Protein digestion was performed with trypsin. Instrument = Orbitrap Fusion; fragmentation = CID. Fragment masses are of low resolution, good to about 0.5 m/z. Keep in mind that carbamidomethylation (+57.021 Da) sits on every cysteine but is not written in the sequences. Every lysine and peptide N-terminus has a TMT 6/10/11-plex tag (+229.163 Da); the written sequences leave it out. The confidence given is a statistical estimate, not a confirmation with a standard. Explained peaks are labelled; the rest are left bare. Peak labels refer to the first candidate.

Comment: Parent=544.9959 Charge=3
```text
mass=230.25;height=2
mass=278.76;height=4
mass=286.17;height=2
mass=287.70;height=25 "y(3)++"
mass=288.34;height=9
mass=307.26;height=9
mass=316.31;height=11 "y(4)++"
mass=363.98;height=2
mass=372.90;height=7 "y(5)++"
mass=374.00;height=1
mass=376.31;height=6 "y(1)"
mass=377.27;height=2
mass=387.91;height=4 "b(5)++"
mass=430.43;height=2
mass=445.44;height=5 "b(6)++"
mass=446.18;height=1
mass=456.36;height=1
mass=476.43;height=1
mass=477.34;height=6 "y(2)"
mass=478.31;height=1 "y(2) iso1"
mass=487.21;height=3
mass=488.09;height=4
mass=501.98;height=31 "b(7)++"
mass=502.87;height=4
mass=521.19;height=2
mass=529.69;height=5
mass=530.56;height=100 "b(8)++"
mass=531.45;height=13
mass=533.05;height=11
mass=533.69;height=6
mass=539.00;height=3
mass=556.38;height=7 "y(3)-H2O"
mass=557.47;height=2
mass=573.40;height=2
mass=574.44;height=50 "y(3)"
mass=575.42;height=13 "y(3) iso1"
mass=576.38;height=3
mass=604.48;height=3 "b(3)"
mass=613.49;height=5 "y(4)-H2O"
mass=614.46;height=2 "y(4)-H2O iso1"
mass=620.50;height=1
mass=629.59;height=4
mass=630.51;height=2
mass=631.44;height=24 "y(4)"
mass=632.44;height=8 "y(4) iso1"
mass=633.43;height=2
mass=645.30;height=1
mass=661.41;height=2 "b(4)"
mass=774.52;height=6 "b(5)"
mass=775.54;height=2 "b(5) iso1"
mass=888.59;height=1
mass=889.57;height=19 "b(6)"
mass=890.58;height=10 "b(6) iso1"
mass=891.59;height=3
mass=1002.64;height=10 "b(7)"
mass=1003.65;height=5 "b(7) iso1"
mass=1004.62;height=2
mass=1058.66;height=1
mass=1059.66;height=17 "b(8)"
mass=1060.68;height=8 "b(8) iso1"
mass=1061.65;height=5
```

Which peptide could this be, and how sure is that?
FVQGLDIGPTK (confidence 0.99)

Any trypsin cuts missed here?
None present.

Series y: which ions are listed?
y1, y2, y3, y4 and y5.

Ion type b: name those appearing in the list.
b3, b4, b5, b6, b7 and b8.

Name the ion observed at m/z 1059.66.
It is b(8) at m/z 1059.66: the first 8 residues (FVQGLDIG), charge 1+.